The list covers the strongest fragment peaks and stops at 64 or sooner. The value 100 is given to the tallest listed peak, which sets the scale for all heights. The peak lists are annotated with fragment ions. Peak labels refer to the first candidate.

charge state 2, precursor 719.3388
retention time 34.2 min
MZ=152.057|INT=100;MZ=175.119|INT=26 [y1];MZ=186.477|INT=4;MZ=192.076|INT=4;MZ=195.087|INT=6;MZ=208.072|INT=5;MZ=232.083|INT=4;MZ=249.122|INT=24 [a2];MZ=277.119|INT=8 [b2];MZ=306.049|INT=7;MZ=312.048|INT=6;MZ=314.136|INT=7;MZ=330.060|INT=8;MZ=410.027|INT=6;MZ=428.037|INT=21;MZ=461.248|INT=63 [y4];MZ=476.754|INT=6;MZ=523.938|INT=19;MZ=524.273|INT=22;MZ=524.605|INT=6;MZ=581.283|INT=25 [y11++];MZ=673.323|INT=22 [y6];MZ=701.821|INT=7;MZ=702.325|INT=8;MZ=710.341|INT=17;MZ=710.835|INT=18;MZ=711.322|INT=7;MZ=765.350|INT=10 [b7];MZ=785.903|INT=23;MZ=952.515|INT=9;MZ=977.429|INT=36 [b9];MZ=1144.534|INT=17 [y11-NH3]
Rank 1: FETGSSRPDAQSR [fairly confident]
Mods: none
Monoisotopic mass: 1436.6644 Da
Measured neutral mass: 1436.663 Da
Order not shown by the fragments: F1-E2, T3-R7, P8-D9, A10-S12

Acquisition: The study covers Alteromonas macleodii and Ruegeria pomeroyi DSS-3. Protein cleavage by trypsin. Measurements were performed with Orbitrap Fusion as the instrument.